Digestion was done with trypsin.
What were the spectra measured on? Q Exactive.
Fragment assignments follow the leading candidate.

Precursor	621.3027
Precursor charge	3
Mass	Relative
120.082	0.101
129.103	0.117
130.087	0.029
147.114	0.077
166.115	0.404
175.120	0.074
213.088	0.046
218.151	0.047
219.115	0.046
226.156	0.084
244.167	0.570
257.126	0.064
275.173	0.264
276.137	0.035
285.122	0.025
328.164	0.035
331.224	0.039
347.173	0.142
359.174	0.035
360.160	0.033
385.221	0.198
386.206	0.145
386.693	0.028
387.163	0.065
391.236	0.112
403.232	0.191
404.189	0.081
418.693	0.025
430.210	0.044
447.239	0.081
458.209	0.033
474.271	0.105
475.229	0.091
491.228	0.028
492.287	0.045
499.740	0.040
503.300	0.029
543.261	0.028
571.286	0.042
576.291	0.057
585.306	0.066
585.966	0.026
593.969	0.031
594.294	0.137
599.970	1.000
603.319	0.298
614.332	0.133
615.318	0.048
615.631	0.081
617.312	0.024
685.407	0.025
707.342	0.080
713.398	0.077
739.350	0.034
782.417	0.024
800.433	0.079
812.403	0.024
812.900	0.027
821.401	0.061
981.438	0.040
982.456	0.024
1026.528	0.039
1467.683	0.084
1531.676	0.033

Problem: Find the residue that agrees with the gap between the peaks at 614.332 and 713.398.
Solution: The peaks are 99.066 apart, matching valine (V) with residue mass 99.068.

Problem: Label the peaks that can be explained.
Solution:
166.115,y2++
175.120,y1
331.224,y2
385.221,b3
386.693,y6-CH4SO++
418.693,y6++
543.261,y4-NH3
599.970,precursor-CH4SO+++
614.332,b5
615.631,precursor-NH3+++
685.407,a6
707.342,y5
713.398,b6
739.350,y12++
782.417,b7-H2O
800.433,b7
1026.528,b9
1467.683,b13-CH4SO
1531.676,b13

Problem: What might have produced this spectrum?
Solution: RIDTQVSPEEM[+15.9949]NDRR [99%]

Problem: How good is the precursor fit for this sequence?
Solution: The deviation from the calculated m/z of 621.2989 is +6.1 ppm.

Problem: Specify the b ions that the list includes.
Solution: b3, b5, b6, b7, b9 and b13.

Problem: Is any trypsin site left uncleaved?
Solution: Missed cleavages: 2; C-terminal to R1 and R14.